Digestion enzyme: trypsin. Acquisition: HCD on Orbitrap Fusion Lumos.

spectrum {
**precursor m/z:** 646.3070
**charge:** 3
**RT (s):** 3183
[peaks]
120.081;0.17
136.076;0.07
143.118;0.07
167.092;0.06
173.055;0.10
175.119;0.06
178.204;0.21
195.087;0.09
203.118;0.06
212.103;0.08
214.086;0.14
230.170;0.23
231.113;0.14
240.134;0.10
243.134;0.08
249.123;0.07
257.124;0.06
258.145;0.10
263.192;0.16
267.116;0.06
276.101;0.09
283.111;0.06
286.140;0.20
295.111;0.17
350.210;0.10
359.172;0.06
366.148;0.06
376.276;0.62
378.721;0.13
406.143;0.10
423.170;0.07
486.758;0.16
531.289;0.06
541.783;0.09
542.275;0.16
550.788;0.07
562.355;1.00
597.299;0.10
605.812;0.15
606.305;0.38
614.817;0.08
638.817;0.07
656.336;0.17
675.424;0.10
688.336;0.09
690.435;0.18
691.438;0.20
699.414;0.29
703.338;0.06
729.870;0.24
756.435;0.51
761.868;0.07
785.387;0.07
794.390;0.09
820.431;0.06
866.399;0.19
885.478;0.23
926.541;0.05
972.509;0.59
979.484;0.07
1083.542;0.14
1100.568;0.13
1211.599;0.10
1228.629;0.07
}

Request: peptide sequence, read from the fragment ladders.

A neutral mass of 1935.899 Da follows from the precursor at m/z 646.3070 with charge 3+.

Beginning at water plus a proton (19.018), read the y ions from the C-terminus:
y1 376.276: +357.258 = K(+229.16)
y2 562.355: +186.079 = W
y3 699.414: +137.059 = H
y4 756.435: +57.021 = G
y5 885.478: +129.043 = E
y6 972.509: +87.031 = S
y7 1100.568: +128.059 = Q
y8 1228.629: +128.061 = Q
Interval from the last y ion to the full peptide (MH+): 708.28 = residues left unassigned

In the b series, reading runs from the N-terminus and begins at a proton (1.007):
b2 173.055: +172.048 = a gap that fits D + G (order open)
b3 286.140: +113.085 = L/I

Between the cleavages of b 286.140 and y 1228.629, by the precursor mass: 423.14 = residues left unassigned

The steps fix [gap 172.048]L[gap 423.14]QQSEGHWK[+229.1629], where a mass stands for residues that they leave open. L stands for leucine or isoleucine, which have the same mass.

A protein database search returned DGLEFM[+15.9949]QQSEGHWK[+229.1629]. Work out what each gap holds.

Gap 172.048 -> DG (172.048)
Gap 423.14 -> EFM[+15.9949] (423.146)
Whole peptide: calculated 1935.899 Da, measured 1935.899.

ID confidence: 0.99
Fragment matches: F immonium = 120.08, int. GH-CO = 167.09, b_2 = 173.06, int. GH = 195.09, whole tag = 230.17, int. LE = 243.13, int. QQ = 257.12, a_3 = 258.15, int. FM[+15.9949]-CO = 267.12, int. M[+15.9949]Q = 276.10, b_3 = 286.14, int. FM[+15.9949] = 295.11, y_3++ = 350.21, y_1 = 376.28, y_4++ = 378.72, int. FM[+15.9949]Q = 423.17, y_6++ = 486.76, y_7-H2O++ = 541.78, y_7-NH3++ = 542.28, y_7++ = 550.79, y_2 = 562.36, y_8-H2O++ = 605.81, y_8-NH3++ = 606.31, y_8++ = 614.82, y_9-CH4SO++ = 656.34, y_9++ = 688.34, y_3 = 699.41, y_10-CH4SO++ = 729.87, y_4 = 756.44, y_10++ = 761.87, y_5 = 885.48, y_6 = 972.51, y_7-NH3 = 1083.54, y_7 = 1100.57, y_8-NH3 = 1211.60, y_8 = 1228.63